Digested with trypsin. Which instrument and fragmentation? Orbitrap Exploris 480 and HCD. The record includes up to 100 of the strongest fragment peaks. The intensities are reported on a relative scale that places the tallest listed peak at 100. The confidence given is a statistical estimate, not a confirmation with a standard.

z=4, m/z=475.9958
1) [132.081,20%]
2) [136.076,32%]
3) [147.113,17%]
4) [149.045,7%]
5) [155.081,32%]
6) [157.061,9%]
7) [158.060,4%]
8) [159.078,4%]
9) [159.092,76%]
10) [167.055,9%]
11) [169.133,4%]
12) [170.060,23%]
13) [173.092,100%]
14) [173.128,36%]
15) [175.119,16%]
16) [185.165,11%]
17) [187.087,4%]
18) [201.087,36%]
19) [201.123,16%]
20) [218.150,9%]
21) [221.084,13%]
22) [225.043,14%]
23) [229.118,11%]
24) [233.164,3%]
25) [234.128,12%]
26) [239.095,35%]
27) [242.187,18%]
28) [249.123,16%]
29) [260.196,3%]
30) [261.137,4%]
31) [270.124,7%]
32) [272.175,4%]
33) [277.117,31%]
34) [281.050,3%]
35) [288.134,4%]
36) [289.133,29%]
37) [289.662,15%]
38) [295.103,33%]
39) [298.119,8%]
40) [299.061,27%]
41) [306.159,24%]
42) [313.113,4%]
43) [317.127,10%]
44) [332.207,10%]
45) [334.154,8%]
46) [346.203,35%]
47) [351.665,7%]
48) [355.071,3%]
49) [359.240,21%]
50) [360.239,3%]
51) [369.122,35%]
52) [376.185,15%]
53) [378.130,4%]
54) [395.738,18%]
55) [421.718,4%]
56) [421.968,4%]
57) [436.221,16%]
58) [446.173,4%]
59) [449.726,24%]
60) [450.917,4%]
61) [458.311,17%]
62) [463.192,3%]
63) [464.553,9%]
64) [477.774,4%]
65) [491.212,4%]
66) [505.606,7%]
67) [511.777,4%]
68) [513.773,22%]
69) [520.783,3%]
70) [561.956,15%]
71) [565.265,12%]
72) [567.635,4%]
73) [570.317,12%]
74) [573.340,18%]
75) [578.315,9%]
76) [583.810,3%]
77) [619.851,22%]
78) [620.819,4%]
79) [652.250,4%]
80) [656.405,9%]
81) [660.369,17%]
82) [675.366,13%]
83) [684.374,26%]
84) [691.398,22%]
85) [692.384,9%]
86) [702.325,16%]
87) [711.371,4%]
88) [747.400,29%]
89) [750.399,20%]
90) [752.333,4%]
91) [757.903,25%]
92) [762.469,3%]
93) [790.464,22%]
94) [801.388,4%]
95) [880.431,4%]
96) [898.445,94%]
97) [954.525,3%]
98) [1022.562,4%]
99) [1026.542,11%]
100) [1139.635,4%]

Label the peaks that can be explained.
y1 at 147.113 | y2 at 218.150 | y4 at 436.221 | y5 at 565.265 | y6 at 702.325 | y6^2 at 351.665 | y7 at 801.388 | y8 at 898.445 | y8^2 at 449.726 | y9 at 1026.542 | y9^2 at 513.773 | y10 at 1139.635 | y10^2 at 570.317 | y11^2 at 619.851 | y12^2 at 684.374 | y13^2 at 757.903 | y13^3 at 505.606 | y14^3 at 567.635 | b2 at 201.087 | y2-17 at 201.123 | y8-18 at 880.431 | y12-18^2 at 675.366 | a2 at 173.092 | int(FEV) at 376.185 | imm W at 159.092

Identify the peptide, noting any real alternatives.
1. AEWFEVLKPVHESMAK: 99%

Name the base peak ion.
The ion observed at m/z 173.092 is a2. It represents the first 2 residues (AE), charge 1+, minus CO.

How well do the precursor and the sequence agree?
Calc. m/z 475.9961, error -0.6 ppm.